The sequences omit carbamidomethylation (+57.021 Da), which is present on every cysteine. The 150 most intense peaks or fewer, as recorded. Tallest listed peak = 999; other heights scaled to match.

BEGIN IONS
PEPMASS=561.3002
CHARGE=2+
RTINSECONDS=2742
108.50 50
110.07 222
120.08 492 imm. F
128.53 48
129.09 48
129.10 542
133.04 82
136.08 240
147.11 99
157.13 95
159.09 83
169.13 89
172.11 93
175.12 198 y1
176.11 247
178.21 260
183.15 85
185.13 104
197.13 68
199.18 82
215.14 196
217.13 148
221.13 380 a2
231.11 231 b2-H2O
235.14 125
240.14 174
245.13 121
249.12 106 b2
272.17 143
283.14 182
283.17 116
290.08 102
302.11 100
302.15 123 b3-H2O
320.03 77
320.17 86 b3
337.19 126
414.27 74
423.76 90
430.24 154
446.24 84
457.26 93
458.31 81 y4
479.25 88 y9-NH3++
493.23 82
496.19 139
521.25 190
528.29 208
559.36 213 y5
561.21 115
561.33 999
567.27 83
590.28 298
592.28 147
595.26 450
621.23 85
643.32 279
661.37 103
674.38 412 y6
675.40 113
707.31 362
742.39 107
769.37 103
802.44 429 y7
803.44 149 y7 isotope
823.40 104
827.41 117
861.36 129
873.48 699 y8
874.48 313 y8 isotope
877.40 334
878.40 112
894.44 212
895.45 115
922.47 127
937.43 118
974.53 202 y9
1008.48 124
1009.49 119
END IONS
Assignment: FTAQDTVAIR
Assignment confidence: very high
Modified residues: none; Monoisotopic mass: 1120.5877 Da; Explained intensity: 29%; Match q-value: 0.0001; Organism: Homo sapiens; Stretches of unproven order: V7-I9

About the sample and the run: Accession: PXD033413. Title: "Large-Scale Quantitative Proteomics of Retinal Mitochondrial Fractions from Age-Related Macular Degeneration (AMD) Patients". The specimen is from Homo sapiens. The peptides result from digestion with trypsin. The mass spectrometer was Orbitrap Fusion Lumos.